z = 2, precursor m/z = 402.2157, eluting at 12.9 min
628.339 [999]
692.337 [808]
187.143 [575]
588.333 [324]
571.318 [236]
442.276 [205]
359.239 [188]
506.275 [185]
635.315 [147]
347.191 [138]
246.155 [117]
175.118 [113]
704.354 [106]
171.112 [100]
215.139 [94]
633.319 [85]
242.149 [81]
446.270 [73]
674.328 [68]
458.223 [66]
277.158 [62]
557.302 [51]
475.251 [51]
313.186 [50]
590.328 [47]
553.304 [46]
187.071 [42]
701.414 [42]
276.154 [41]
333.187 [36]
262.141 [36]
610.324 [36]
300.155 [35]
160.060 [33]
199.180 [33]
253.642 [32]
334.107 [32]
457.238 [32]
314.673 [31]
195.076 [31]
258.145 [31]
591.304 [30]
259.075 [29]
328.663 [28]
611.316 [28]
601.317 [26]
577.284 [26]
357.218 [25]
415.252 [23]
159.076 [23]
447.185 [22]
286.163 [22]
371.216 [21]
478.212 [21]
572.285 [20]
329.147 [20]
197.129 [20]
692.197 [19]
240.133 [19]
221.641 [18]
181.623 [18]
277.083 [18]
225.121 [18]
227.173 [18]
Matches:
- VEESLAR - 85%
Modifications: none
Formula: C33H58N10O13
Calculated monoisotopic mass: 802.4185 Da
Mass error: -2.0 ppm
Matched intensity: 11%
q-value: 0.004
Protein match: NEDD8-activating enzyme E1 regulatory subunit (ULA1, Q12059)
Observed mass: 802.417 Da
Ions assigned:
m/z 359.239: y(3)
m/z 246.155: y(2)
m/z 175.118: y(1)
m/z 704.354: y(6)
m/z 446.270: y(4)
m/z 557.302: y(5)-H2O
Probably mixed in: LGEM(ox)IAR (2+, m/z 403.21): b(2) 171.112, b(3) 300.155, y(4) 506.275, y(5) 635.315, y(6) 692.337

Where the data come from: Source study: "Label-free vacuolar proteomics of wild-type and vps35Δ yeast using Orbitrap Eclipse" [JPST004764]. Sample organism: Saccharomyces cerevisiae. Conditions of this sample: strain: BY4741; material: isolated vacuoles; genotype: vps35 deletion; time: stationary phase. enzyme=trypsin. Acquisition: HCD on Orbitrap Eclipse.